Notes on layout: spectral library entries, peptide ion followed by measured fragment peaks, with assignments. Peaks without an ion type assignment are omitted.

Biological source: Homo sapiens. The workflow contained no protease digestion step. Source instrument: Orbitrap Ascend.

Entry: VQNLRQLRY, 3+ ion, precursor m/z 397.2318
136.076 : 10.7 imm(Y);
182.082 : 4.6 y1;
211.109 : 1.8 b2-NH3;
228.135 : 1.4 b2;
321.156 : 1.3 y2-NH3;
368.216 : 2.0 y5++;
424.759 : 2.3 y6++;
451.266 : 2.0 y3;
579.326 : 3.5 y4;
718.398 : 2.4 y5-NH3;
831.489 : 1.2 y6-NH3;
945.525 : 4.8 y7-NH3;
962.553 : 49.4 y7;
1073.586 : 45.8 y8-NH3;
1090.612 : 100.0 y8
Reliability: 0.99

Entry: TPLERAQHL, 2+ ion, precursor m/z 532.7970
110.071 : 4.0 imm(H);
171.113 : 1.7 a2;
251.151 : 1.7 y2-H2O;
269.162 : 5.1 y2;
458.243 : 2.0 b8-H2O++;
524.288 : 2.2 p-NH3++;
624.358 : 1.9 y5;
668.373 : 1.2 b6;
753.401 : 4.3 y6;
768.435 : 1.6 a7;
796.433 : 11.3 b7;
866.486 : 12.1 y7;
905.496 : 7.7 a8;
933.489 : 10.5 b8;
963.540 : 18.6 y8;
1064.586 : 100.0 p
Reliability: 0.99

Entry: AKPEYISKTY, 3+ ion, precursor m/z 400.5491
136.076 : 100.0 imm(Y);
182.081 : 22.0 y1;
200.140 : 14.0 b2;
283.130 : 17.7 y2;
299.171 : 6.9 internal-SKT-H2O;
317.182 : 27.2 internal-SKT;
329.219 : 5.7 internal-ISK;
390.166 : 35.6 internal-PEY;
409.208 : 10.2 b4-NH3;
411.224 : 11.5 y3;
426.236 : 9.1 b4;
430.268 : 6.2 internal-ISKT;
480.247 : 14.5 y4-H2O;
498.257 : 54.1 y4;
518.259 : 11.8 internal-KPEY;
572.273 : 29.7 b5-NH3;
589.299 : 32.1 b5;
611.340 : 11.3 y5;
1199.635 : 13.3 p
Reliability: 0.98

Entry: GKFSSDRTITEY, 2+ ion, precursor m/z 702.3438
120.081 : 2.2 imm(F);
136.076 : 2.3 imm(Y);
169.097 : 1.8 b2-NH3;
182.081 : 3.0 y1;
186.124 : 17.4 b2;
203.103 : 3.6 internal-TE-CO;
231.098 : 6.4 internal-TE;
293.113 : 7.8 y2-H2O;
311.124 : 1.1 y2;
315.182 : 4.9 b3-H2O;
333.193 : 6.6 b3;
412.171 : 2.2 y3;
420.224 : 2.0 b4;
496.761 : 1.6 b9++;
622.282 : 2.3 b6;
778.387 : 1.6 b7;
782.405 : 5.5 y6;
879.432 : 2.0 b8;
897.431 : 3.6 y7;
964.520 : 12.4 a9;
984.464 : 13.1 y8;
992.517 : 16.4 b9;
1053.482 : 1.6 y9-H2O;
1071.496 : 39.9 y9;
1075.557 : 9.0 b10-H2O;
1093.562 : 14.2 b10;
1194.607 : 5.9 a11;
1200.553 : 3.7 y10-H2O;
1204.598 : 6.4 b11-H2O;
1218.563 : 69.8 y10;
1222.609 : 37.4 b11;
1346.655 : 3.7 y11;
1403.677 : 100.0 p
Reliability: 0.99

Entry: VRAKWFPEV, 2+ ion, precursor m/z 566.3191
120.081 : 11.4 imm(F);
344.182 : 19.3 y3;
455.311 : 2.6 b4;
557.315 : 3.4 p-H2O++;
641.392 : 4.3 b5;
760.462 : 15.1 a6;
788.457 : 37.5 b6;
857.516 : 8.1 a7;
885.513 : 4.6 b7;
986.557 : 15.5 a8;
1014.549 : 16.1 b8;
1032.565 : 11.0 y8;
1131.637 : 100.0 p
Reliability: 0.99